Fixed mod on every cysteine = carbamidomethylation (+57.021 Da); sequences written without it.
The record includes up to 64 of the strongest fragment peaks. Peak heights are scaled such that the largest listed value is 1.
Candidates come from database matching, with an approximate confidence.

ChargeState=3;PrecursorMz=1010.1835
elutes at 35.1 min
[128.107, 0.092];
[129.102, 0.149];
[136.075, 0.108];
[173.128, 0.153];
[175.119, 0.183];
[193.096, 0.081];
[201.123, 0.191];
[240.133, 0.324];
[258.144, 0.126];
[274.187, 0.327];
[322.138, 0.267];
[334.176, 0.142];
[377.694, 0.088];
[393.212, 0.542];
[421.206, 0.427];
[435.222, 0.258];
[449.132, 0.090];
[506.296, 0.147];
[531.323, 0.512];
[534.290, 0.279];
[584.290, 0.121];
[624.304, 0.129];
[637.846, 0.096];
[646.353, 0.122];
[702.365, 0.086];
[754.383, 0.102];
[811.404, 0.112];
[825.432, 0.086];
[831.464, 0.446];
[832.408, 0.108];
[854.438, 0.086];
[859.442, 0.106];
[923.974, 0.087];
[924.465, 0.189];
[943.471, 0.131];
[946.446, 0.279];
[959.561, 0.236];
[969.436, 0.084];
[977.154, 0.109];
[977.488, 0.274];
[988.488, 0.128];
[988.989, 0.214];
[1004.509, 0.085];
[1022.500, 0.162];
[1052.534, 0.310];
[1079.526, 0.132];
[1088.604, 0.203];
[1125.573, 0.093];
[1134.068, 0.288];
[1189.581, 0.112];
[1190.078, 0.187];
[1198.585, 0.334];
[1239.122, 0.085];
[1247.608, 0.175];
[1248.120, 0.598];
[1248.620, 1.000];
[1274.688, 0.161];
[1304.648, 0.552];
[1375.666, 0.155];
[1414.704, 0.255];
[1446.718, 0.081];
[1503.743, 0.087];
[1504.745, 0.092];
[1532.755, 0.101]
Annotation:
y1 +R 175.119
y2 +V 274.187
y4 +KE 531.323
y5 +D 646.353
y7 +GK 831.464
y8 +K 959.561
y9 +E 1088.604
y10 +W 1274.688
y10^2 637.846
y11^2 +E 702.365
y12 +E 1532.755
y14^2 +GK 859.442
y16^2 +EE 988.488
y17^2 +K 1052.534
y18^2 +Y 1134.068
y19^2 +E 1198.585
y20^2 +V 1248.120
y22^3 +YI 924.465
y23^2 +G 1414.704
y23^3 943.471
y24^3 +T 977.154
b2 +VT 201.123
b3 +G 258.144
b4 +Y 421.206
b5 +I 534.290
y19-18^2 1189.581
y19-17^2 1190.078
y20-18^2 1239.122
b3-18 240.133
a2 173.128
a4 393.212
a5 506.296
precursor-17^3 1004.509
TGY internal 322.138
GYI internal 334.176
TGYI internal 435.222
Y immonium 136.075
y24^3 M+1 977.488
y16^2 M+1 988.989
y20^2 M+1 1248.620
Leading candidate: VTGYIVEYKEEGKEEWEKGKDKEVR, 99%
Elemental formula: C135H210N34O45; Taxon: Homo sapiens

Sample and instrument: Material from Homo sapiens was analysed. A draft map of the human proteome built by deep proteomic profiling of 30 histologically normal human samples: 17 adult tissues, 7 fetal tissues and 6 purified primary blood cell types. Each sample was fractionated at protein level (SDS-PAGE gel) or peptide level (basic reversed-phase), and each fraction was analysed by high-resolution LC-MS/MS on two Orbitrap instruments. Conditions of this sample: clinical group: histologically normal; time: fetal; material: heart; extract: basic reversed-phase peptide fractionation; method: basic reversed-phase fractionation, LTQ Orbitrap Elite; fraction: 25. Enzyme used for proteolysis: trypsin. Fragmentation type: HCD.